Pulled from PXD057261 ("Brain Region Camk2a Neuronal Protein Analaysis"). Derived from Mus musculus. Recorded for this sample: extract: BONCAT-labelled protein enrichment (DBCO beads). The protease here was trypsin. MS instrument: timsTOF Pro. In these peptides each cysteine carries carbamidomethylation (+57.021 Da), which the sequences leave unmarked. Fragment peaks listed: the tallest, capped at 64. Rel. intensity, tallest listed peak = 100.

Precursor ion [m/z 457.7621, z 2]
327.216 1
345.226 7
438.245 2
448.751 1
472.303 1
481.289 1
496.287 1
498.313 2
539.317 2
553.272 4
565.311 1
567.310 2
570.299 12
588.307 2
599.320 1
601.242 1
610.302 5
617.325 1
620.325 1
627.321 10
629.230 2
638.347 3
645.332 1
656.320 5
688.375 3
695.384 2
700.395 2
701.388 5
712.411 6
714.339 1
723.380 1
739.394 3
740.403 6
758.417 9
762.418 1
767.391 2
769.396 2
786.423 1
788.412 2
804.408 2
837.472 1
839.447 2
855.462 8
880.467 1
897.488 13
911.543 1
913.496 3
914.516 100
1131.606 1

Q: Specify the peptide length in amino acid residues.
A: Peptide length = 8 residues.

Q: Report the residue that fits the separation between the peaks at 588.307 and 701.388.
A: Peak-to-peak difference 113.081; matches leucine or isoleucine (L/I), residue mass 113.084.

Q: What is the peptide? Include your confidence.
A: RGLQDGLR
Probability: 99%

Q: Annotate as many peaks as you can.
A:
327.22 b3
345.23 y3
438.25 b4-17
448.75 parent-18^2
553.27 b5-17
570.30 b5
588.31 y5
610.30 b6-17
627.32 b6
701.39 y6
712.41 a7
723.38 b7-17
740.40 b7
758.42 y7
914.52 parent

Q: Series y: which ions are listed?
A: y3, y5, y6 and y7.

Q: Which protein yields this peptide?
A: Guanine nucleotide-binding protein-like 1 (Gnl1, P36916), residues 24 to 31.

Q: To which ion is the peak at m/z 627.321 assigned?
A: Ion b6 is the peak at m/z 627.321: the first 6 residues (RGLQDG), charge 1+.

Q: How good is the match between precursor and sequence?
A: The calculated m/z is 457.7620, so the error is +0.3 ppm.